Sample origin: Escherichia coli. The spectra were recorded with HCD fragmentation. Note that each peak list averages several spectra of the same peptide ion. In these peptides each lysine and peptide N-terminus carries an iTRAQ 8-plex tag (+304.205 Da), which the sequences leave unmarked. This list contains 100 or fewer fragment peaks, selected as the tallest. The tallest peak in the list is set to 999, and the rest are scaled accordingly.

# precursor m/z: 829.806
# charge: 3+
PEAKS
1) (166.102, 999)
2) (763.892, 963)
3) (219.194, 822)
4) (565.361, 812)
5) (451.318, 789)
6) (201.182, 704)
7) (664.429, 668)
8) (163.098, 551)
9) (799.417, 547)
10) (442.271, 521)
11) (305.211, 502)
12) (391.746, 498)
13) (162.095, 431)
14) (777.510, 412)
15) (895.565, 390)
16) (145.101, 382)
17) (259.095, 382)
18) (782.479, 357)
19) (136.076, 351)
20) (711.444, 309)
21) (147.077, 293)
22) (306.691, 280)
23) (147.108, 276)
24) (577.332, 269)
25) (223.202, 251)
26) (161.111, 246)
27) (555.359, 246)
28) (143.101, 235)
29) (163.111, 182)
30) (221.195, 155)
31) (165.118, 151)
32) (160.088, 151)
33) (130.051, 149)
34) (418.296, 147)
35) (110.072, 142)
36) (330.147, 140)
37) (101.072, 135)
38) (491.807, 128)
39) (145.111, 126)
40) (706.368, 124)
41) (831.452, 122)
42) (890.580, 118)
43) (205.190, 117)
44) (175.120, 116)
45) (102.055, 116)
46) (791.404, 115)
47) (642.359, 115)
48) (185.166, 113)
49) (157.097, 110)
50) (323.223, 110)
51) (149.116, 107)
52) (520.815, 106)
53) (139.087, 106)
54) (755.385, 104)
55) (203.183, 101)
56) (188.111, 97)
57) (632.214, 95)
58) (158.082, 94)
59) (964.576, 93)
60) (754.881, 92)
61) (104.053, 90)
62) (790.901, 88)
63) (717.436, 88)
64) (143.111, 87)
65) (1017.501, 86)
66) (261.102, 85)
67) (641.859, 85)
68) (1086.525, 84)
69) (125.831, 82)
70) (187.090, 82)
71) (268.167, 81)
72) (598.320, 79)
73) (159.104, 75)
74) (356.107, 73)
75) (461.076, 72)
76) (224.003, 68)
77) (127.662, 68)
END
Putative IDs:
- HIGVAISGNEEDALLVNK | confident, 99%
Modified residues: only the fixed ones
Calculated monoisotopic mass: 2486.3954 Da
Explained intensity: 50%
Order taken from the database: G8-N9
Peak assignments: 102.06 immonium E | 110.07 immonium H | 157.10 internal-GV | 259.10 internal-EE | 305.21 tag ion | 306.69 b3(2+) | 391.75 b5(2+) | 442.27 b1 | 451.32 y1 | 491.81 b7(2+) | 555.36 b2 | 565.36 y2 | 577.33 b9(2+) | 641.86 b10(2+) | 642.36 b10(2+)+i | 664.43 y3 | 706.37 b11(2+) | 711.44 b4 | 754.88 b12-H2O(2+) | 755.39 b12-NH3(2+) | 763.89 b12(2+) | 777.51 y4 | 782.48 b5 | 790.90 b13-NH3(2+) | 791.40 b13-NH3(2+)+i | 799.42 b13(2+) | 890.58 y5 | 895.57 b6 | 964.58 b7-H2O